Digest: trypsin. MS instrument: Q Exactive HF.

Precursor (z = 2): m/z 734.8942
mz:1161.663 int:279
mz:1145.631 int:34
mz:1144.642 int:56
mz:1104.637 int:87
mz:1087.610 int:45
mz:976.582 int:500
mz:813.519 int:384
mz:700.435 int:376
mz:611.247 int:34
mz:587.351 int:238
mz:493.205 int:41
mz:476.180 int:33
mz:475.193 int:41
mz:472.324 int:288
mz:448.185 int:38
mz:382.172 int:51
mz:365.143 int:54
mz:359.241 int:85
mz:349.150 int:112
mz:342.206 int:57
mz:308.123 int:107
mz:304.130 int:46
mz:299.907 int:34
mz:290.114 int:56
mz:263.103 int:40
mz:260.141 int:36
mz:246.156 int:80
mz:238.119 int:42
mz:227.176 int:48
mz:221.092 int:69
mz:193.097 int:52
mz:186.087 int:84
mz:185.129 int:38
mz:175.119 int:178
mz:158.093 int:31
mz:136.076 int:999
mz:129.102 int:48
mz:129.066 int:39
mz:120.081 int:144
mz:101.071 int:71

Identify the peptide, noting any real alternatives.
SGYGQYLLDLLAR 0.99

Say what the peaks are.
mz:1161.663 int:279 y10
mz:1145.631 int:34 ?
mz:1144.642 int:56 y10-NH3
mz:1104.637 int:87 y9
mz:1087.610 int:45 y9-NH3
mz:976.582 int:500 y8
mz:813.519 int:384 y7
mz:700.435 int:376 y6
mz:611.247 int:34 ?
mz:587.351 int:238 y5
mz:493.205 int:41 b5
mz:476.180 int:33 b5-NH3
mz:475.193 int:41 b5-H2O
mz:472.324 int:288 y4
mz:448.185 int:38 ?
mz:382.172 int:51 ?
mz:365.143 int:54 b4
mz:359.241 int:85 y3
mz:349.150 int:112 internal YGQ
mz:342.206 int:57 y6-NH3²⁺
mz:308.123 int:107 b3
mz:304.130 int:46 ?
mz:299.907 int:34 ?
mz:290.114 int:56 b3-H2O
mz:263.103 int:40 ?
mz:260.141 int:36 ?
mz:246.156 int:80 y2
mz:238.119 int:42 ?
mz:227.176 int:48 internal LL
mz:221.092 int:69 internal GY
mz:193.097 int:52 internal GY-CO
mz:186.087 int:84 internal GQ
mz:185.129 int:38 internal LA
mz:175.119 int:178 y1
mz:158.093 int:31 y1-NH3
mz:136.076 int:999 Y immonium
mz:129.102 int:48 ?
mz:129.066 int:39 ?
mz:120.081 int:144 ?
mz:101.071 int:71 Q immonium

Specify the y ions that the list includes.
y1, y2, y3, y4, y5, y6, y7, y8, y9 and y10.